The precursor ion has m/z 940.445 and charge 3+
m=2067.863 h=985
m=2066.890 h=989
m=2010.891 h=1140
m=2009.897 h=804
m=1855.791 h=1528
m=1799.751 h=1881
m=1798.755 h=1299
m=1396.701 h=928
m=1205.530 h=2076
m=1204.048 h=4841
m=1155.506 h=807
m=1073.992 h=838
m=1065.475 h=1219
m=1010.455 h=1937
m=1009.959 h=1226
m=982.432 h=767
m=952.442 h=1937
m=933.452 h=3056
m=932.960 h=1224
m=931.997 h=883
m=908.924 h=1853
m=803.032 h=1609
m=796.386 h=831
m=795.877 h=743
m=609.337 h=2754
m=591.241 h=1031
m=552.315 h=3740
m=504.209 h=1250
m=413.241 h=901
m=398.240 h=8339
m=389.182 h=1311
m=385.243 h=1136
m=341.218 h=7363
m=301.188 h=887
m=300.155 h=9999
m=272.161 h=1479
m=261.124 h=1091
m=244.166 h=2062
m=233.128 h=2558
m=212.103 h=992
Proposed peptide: ADLIPYQDSPEGPDH[+57.0215]SSASSGVPNPPK
Match confidence: long shot, 25%
Next best: ADLIPYQDSPEGPD[+57.0215]HSSASSGVPNPPK, long shot, 10%
Same sequence; the site is what is uncertain.
Peak annotations under the best match: 244.166 [y2], 341.218 [y3], 552.315 [y5], 795.877 [y16 2+], 908.924 [y18 2+], 952.442 [y19 2+], 1009.959 [y20 2+], 1073.992 [y21 2+], 1155.506 [y22 2+], 1204.048 [y23 2+], 300.155 [b3], 413.241 [b4], 1065.475 [y21-NH3 2+], 272.161 [a3], 385.243 [a4], 212.103 [internal PN], 233.128 [internal PY-CO], 261.124 [internal PY], 389.182 [internal PYQ], 504.209 [internal PYQD], 591.241 [internal PYQDS], 1010.455 [y20 2+ isotope]

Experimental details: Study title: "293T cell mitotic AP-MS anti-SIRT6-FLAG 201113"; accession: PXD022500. Sample: Homo sapiens. Experimental condition: strain: HEK293T; material: cells; treatment: paclitaxel (mitotic arrest); time: mitosis; medium: DMEM with 10% fetal bovine serum; extract: anti-FLAG immunoprecipitation, in-gel digest. The enzyme used for digestion was trypsin. The fragmentation method was HCD, and the measurements were made on Q Exactive HF.